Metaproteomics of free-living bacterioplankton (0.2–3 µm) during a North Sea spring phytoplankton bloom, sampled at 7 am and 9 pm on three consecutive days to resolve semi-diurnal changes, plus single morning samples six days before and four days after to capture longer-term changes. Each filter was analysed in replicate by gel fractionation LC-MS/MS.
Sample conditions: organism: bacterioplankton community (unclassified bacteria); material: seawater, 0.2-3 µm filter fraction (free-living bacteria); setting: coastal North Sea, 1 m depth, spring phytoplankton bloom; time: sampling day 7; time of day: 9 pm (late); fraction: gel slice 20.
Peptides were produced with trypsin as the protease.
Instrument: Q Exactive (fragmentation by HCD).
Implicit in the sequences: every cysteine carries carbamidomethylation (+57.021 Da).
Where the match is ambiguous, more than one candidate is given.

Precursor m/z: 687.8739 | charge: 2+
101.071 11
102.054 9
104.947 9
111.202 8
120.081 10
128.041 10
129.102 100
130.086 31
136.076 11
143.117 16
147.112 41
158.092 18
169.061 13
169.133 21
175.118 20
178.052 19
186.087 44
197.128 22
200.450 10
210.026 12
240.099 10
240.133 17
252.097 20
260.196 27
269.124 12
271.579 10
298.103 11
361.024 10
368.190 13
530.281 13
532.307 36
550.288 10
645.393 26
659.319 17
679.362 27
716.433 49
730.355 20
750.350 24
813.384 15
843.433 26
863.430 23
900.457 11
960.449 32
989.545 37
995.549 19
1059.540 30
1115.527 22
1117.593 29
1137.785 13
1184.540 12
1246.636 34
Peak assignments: 147.112 = y1, 532.307 = y5, 645.393 = y6, 716.433 = y7, 989.545 = y9, 1117.593 = y10, 1246.636 = y11, 659.319 = b5, 730.355 = b6, 843.433 = b7, 900.457 = b8, 129.102 = y1-18, 130.086 = y1-17, 240.133 = b2-18, 368.190 = b3-18, 679.362 = precursor-17(2+), 101.071 = immonium Q, 102.054 = immonium E
Candidates: {"KEQCLALGTQVK": "very high, 99%"}
Formula: C58H103N17O19S; Monoisotopic mass: 1373.7337 Da; Intensity explained: 49%; Bonds covered: 8 of 11; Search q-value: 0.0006; Observed mass: 1373.733 Da